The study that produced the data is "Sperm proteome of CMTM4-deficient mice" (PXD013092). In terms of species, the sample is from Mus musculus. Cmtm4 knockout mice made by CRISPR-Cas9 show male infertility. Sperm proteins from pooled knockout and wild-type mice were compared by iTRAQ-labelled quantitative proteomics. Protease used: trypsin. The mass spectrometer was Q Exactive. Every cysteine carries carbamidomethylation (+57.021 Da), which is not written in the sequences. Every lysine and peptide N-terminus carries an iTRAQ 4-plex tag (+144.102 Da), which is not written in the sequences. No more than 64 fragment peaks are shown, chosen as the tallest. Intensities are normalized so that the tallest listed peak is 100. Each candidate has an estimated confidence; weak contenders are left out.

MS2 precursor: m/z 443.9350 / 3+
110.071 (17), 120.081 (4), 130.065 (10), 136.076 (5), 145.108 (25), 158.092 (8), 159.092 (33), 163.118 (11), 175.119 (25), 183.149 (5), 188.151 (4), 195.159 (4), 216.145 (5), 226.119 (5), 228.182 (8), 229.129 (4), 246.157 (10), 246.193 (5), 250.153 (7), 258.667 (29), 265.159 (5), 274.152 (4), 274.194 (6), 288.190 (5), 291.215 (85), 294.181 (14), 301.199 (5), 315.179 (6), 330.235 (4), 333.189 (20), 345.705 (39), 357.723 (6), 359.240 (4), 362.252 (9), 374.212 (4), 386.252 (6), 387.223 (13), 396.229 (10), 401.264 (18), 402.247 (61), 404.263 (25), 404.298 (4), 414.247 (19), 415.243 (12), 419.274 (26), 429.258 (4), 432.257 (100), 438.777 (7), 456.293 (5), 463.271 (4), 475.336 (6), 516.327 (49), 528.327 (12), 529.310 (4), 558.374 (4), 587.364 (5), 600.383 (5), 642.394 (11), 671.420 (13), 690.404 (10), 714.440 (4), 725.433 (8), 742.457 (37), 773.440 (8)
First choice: TSVPLTAPQK [99%]
Modified residues: only the fixed ones; Monoisotopic mass: 1328.7907 Da; Precursor mass error: -5.7 ppm; From protein: Ganglioside GM2 activator (Gm2a, Q60648); Neutral mass: 1328.783 Da; Order not fixed by the main ion series: none
Annotated peaks: 145.108 = whole tag | 226.119 = internal PQ | 246.157 = b1 | 250.153 = y3-NH3++ | 258.667 = y3++ | 291.215 = y1 | 315.179 = b2-H2O | 333.189 = b2 | 401.264 = y2-H2O | 402.247 = y2-NH3 | 404.263 = a3 | 414.247 = b3-H2O | 419.274 = y2 | 432.257 = b3 | 516.327 = y3 | 529.310 = b4 | 587.364 = y4 | 642.394 = b5 | 725.433 = b6-H2O